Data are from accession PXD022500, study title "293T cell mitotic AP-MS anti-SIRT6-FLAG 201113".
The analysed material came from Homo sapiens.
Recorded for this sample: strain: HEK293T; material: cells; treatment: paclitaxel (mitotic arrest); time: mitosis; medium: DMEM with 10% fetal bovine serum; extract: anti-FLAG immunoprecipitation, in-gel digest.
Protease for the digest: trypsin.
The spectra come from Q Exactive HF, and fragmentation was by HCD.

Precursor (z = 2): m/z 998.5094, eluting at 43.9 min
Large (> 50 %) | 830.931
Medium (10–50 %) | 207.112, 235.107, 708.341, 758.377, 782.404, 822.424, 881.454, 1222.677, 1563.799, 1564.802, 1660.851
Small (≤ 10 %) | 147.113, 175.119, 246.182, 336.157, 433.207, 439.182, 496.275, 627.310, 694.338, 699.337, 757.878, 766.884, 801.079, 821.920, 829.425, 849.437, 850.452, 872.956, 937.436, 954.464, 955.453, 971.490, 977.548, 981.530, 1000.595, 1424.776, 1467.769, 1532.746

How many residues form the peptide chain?
Number of residues: 17.

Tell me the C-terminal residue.
Lysine, written K.

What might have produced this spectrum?
AYTPPEDLQSRLESYVK (0.99)

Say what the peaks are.
y1 at 147.113, a2 at 207.112, b2 at 235.107, y2 at 246.182, b3 at 336.157, b4 at 433.207, PPED internal at 439.182, y4 at 496.275, y13²⁺ at 782.404, y14-H2O²⁺ at 821.920, y14-NH3²⁺ at 822.424, y14²⁺ at 830.931, y15²⁺ at 881.454, y16-NH3²⁺ at 954.464, y8 at 981.530, y10 at 1222.677, y13 at 1563.799, y13 13C at 1564.802, y14 at 1660.851

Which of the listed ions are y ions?
y1, y2, y4, y8, y10, y13, y14 and y15.

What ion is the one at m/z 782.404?
The peak at m/z 782.404 is assigned to y13²⁺, which represents the last 13 residues (PEDLQSRLESYVK), charge 2+.

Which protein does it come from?
Large ribosomal subunit protein mL50 (MRPL50, Q8N5N7), residues 59 to 75.